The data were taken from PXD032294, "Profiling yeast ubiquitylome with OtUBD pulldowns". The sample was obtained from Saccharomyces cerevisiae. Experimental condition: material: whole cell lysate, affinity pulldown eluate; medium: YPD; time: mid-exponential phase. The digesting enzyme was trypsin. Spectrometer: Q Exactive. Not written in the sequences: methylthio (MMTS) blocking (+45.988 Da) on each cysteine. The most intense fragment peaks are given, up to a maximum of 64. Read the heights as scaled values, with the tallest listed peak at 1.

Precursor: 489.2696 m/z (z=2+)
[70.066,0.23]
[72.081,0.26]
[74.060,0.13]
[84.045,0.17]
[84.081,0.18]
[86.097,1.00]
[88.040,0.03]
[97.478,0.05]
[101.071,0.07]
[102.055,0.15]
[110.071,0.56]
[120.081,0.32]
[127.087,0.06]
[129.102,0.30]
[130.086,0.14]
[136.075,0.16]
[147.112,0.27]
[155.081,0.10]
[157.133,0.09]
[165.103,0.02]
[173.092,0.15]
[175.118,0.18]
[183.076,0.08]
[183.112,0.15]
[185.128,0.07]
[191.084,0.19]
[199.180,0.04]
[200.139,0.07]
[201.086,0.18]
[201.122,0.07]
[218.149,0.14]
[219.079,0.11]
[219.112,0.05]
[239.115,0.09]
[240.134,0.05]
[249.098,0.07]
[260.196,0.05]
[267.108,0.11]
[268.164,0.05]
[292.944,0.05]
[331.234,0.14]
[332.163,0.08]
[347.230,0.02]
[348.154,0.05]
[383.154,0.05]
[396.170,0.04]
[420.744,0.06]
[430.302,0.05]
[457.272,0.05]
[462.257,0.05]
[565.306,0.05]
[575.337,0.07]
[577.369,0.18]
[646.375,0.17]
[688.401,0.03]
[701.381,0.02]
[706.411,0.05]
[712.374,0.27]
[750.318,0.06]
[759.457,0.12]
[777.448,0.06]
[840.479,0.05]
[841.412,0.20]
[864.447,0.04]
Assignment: M[+15.9949]ALAIDSIK
Reliability: very high
Could also be: none in contention
Modified residues: oxidation on M1 | Calculated mass: 976.5263 Da | Error: -1.7 ppm | Share of listed intensity explained: 36% | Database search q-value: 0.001 | Protein match: Dolichyl-phosphate beta-glucosyltransferase (ALG5, P40350) | Position in protein: 303-311 | Protein's organism: Saccharomyces cerevisiae | Neutral mass: 976.525 Da | Residues whose order the peaks leave open: M1-A2
Peak identities:
imm(K-NH3): 84.08
imm(L/I): 86.10
imm(D): 88.04
y1-H2O: 129.10
y1-NH3: 130.09
y1: 147.11
b2-CH4SO: 155.08
a2: 191.08
b2: 219.08
y2: 260.20
b3-CH4SO: 268.16
b3: 332.16
y3: 347.23
parent-CH4SO(2+): 457.27
y4: 462.26
y5: 575.34
y6: 646.38
y7: 759.46
Probably mixed in: EAAEFVLAK (2+), giving b2 201.09, y2 218.15, y3 331.23, y4 430.30, y5 577.37, y6 706.41, y7 777.45